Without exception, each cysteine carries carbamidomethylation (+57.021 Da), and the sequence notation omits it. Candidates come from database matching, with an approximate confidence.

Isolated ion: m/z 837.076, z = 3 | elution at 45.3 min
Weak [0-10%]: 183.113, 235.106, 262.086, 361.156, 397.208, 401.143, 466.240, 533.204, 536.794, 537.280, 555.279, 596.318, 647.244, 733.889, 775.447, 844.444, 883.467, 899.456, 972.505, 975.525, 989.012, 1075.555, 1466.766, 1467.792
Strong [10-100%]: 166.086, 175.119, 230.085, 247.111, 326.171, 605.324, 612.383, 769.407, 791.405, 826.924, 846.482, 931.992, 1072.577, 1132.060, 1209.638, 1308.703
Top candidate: VM[+15.9949]NGDNPLDASAVHPEAYPLVQR (99%)
Modified residues: oxidation on M2
Monoisotopic mass: 2508.2067 Da
Bond coverage: 16 of 22
Order not shown by the fragments: V1-M2, G4-D5, S11-A12, P19-Q22
Assignments: {"y(1)": 175.119, "y(5)": 612.383, "y(6)": 775.447, "y(7)": 846.482, "y(8)": 975.525, "y(9)": 1072.577, "y(9)^2+": 536.794, "y(10)": 1209.638, "y(10)^2+": 605.324, "y(11)": 1308.703, "y(13)": 1466.766, "y(13)^2+": 733.889, "y(14)^2+": 769.407, "y(15)^2+": 826.924, "y(16)^2+": 883.467, "y(17)^2+": 931.992, "y(18)^2+": 989.012, "y(21)^2+": 1132.060, "b(2)": 247.111, "b(3)": 361.156, "b(5)": 533.204, "b(6)": 647.244, "y(10)-H2O^2+": 596.318, "b(2)-CH4SO": 183.113, "internal AY": 235.106, "internal M[+15.9949]N": 262.086, "internal PLD": 326.171, "internal PLDA": 397.208, "internal NGDN": 401.143, "internal PLDASA": 555.279}

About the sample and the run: For digestion, trypsin was used. The measurements used Q Exactive Plus as the mass spectrometer and HCD for fragmentation.